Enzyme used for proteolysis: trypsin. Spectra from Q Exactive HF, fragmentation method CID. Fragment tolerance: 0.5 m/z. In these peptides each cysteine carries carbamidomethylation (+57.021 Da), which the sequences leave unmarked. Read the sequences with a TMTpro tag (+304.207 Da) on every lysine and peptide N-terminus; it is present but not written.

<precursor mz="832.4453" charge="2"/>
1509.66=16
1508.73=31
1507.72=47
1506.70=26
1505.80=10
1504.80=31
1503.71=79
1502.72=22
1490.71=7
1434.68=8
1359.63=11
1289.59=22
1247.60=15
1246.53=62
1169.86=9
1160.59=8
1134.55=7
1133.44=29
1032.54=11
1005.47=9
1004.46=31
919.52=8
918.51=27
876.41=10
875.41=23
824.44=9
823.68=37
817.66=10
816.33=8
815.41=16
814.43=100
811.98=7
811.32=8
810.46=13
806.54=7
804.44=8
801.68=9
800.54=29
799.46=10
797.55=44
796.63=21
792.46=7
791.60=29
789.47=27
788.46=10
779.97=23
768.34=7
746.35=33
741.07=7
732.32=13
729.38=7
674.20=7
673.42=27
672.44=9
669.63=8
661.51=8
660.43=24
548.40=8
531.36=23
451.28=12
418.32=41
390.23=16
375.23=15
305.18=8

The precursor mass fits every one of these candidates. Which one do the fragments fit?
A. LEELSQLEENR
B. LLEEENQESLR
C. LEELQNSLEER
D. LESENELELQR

LLEEENQESLR, listed as B.

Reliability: 99%
Interpreted peaks: 375.23 y3 | 390.23 a1 | 418.32 b1 | 531.36 b2 | 660.43 b3 | 661.51 b3+i | 729.38 y6-17 | 746.35 y6 | 789.47 b4 | 823.68 p-18(2+) | 875.41 y7 | 876.41 y7+i | 918.51 b5 | 919.52 b5+i | 1004.46 y8 | 1005.47 y8+i | 1032.54 b6 | 1133.44 y9 | 1134.55 y9+i | 1160.59 b7 | 1246.53 y10 | 1247.60 y10+i | 1289.59 b8 | 1359.63 b9-17